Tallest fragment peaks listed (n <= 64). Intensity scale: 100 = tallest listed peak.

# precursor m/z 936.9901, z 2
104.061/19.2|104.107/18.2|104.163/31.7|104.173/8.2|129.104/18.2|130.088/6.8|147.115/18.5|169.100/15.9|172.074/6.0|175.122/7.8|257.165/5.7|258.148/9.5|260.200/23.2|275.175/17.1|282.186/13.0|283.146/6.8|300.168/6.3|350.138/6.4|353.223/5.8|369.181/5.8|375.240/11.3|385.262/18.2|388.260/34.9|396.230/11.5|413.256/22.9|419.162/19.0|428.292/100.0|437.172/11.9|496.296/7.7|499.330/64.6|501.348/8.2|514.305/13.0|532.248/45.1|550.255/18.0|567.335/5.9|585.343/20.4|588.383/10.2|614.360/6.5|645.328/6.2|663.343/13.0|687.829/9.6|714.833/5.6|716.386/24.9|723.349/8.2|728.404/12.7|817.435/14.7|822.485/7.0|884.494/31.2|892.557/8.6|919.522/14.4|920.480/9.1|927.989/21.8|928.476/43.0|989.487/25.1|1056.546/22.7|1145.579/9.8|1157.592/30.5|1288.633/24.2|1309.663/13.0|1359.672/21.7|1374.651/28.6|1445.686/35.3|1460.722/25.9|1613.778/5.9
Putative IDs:
- KGNITAMTGDGVNDAPALK [99%]
Mods: none; Formula: C78H133N23O28S; Mass error: +13.1 ppm; Explained intensity: 69%; Bond coverage: 13 of 18
Peak labels:
y1: 147.115
y2: 260.200
y4: 428.292
y5: 499.330
y6: 614.360
y7: 728.404
y9: 884.494
y11: 1056.546
y12: 1157.592
y13: 1288.633
y14: 1359.672
y15: 1460.722
b3: 300.168
b4: 413.256
b5: 514.305
b6: 585.343
b7: 716.386
b8: 817.435
b10: 989.487
b12: 1145.579
b14: 1374.651
b14²⁺: 687.829
b15: 1445.686
b15²⁺: 723.349
b17: 1613.778
y1-H2O: 129.104
y1-NH3: 130.088
b2-NH3: 169.100
b3-NH3: 283.146
b4-NH3: 396.230
b5-H2O: 496.296
b6-H2O: 567.335
b15-NH3²⁺: 714.833
a4: 385.262
precursor-H2O²⁺: 927.989
precursor-NH3²⁺: 928.476
internal GN: 172.074
internal PAL: 282.186
internal APAL: 353.223

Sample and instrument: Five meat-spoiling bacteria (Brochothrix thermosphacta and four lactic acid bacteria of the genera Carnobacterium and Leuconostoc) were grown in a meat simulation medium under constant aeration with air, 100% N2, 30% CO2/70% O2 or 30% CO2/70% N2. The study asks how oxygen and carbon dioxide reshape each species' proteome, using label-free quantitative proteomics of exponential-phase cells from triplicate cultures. The sample: material: bacterial cells; medium: meat simulation medium; time: exponential growth phase. The digestion used trypsin. Acquisition: HCD on Q Exactive HF-X.